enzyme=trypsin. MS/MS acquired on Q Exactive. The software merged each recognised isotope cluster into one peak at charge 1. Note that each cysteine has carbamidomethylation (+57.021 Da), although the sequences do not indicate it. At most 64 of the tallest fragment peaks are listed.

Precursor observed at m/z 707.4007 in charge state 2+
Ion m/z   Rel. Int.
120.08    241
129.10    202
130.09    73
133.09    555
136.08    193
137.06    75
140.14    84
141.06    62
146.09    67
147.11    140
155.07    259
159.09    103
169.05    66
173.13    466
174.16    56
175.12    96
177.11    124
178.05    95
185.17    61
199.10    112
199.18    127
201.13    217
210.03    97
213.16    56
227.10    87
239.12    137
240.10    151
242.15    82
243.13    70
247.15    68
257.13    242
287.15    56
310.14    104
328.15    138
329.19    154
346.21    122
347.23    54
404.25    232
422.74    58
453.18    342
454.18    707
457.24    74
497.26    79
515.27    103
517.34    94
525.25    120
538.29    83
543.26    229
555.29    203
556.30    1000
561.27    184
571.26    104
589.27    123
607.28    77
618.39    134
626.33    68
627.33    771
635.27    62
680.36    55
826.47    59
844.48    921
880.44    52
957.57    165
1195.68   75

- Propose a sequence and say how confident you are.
  SLQQLPETIGSLK 0.99

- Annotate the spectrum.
  y1-H2O (129.10), y1-NH3 (130.09), y1 (147.11), a2 (173.13), b2 (201.13), PET-H2O internal (310.14), PET internal (328.15), b3 (329.19), y3 (347.23), y4 (404.25), y8 2+ (422.74), b4 (457.24), y5 (517.34), y6 (618.39), y8-H2O (826.47), y8 (844.48), b8-NH3 (880.44), y9 (957.57), y11-H2O (1195.68)